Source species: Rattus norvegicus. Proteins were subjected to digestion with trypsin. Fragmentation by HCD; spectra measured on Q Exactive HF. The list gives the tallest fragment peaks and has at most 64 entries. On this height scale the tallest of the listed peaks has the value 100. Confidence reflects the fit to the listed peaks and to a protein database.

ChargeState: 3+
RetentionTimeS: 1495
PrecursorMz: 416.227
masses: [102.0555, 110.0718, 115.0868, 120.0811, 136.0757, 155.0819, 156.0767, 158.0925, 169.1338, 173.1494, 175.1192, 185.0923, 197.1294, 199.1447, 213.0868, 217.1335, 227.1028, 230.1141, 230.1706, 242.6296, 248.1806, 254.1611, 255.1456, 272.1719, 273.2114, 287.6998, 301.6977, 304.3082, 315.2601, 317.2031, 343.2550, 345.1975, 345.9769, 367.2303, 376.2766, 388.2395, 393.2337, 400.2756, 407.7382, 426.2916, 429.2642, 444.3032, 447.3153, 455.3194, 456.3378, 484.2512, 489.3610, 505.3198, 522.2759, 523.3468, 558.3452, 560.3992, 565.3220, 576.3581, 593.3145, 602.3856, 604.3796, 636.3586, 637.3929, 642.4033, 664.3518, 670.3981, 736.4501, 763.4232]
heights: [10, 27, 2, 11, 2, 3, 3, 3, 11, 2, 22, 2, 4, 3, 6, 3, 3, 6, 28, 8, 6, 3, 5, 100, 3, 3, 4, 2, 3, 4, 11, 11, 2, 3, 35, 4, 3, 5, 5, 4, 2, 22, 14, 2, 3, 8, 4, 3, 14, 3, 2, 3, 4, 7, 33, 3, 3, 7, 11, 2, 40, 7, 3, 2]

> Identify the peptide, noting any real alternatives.
[TMT6plex]-YEAAVPDPR
Probability: 99%

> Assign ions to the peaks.
y1 +R at 175.12; y2 +P at 272.17; y4 +PD at 484.25; y4++ at 242.63; b1 +[TMT6plex]-Y at 393.23; b2 +E at 522.28; b3 +A at 593.31; b4 +A at 664.35; b5 +V at 763.42; y1-NH3 at 158.09; y2-H2O at 254.16; y2-NH3 at 255.15; a3 at 565.32; a4 at 636.36; int(VP-CO) at 169.13; int(PD-CO) at 185.09; int(VP) at 197.13; int(PD) at 213.09; Imm-E at 102.06; Imm-Y at 136.08; tag ion at 230.17

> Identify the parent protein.
Beta-1,4-glucuronyltransferase 1 (B4gat1, D3ZHA1), residues 163 to 171.

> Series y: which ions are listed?
y1, y2 and y4.